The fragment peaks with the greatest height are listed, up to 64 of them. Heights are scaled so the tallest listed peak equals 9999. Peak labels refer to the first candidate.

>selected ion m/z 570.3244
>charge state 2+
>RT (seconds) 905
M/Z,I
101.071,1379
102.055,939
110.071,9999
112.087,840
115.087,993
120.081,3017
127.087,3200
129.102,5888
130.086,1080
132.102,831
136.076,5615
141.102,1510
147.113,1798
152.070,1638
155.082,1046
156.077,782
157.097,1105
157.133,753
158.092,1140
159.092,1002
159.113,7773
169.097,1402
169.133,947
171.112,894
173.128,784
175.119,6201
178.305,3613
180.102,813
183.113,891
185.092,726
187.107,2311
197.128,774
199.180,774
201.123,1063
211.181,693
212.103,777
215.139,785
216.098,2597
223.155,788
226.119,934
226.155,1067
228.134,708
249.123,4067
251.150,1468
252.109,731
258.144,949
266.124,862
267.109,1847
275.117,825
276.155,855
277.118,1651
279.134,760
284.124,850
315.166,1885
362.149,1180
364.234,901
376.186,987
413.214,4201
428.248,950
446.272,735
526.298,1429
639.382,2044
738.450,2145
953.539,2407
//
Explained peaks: 147.113 [y(1)]; 276.155 [y(2)]; 413.214 [y(3)]; 526.298 [y(4)]; 639.382 [y(5)]; 738.450 [y(6)]; 953.539 [y(8)]; 187.107 [b(2)]; 129.102 [y(1)-H2O]; 130.086 [y(1)-NH3]; 258.144 [y(2)-H2O]; 169.097 [b(2)-H2O]; 159.113 [a(2)]; 315.166 [internal VSQ]; 364.234 [internal IIH]; 428.248 [internal SQVI]; 101.071 [immonium Q]; 102.055 [immonium E]; 110.071 [immonium H]
Call: SVSQVIIHEK
Certainty: 0.99
Calculated monoisotopic mass: 1138.6346 Da; Mass error: -0.3 ppm; Cleavages seen: 7 of 9; Source protein: Peptidase S1 domain-containing protein (O3P69_014856, A0AAW0TZH5); Location: 177-186; Measured neutral mass: 1138.634 Da; Termini: one end was not made by the enzyme

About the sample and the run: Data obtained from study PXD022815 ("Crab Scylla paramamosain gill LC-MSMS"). Origin (species): Scylla paramamosain. The digest was prepared with trypsin. Measured on Orbitrap Fusion Lumos (HCD).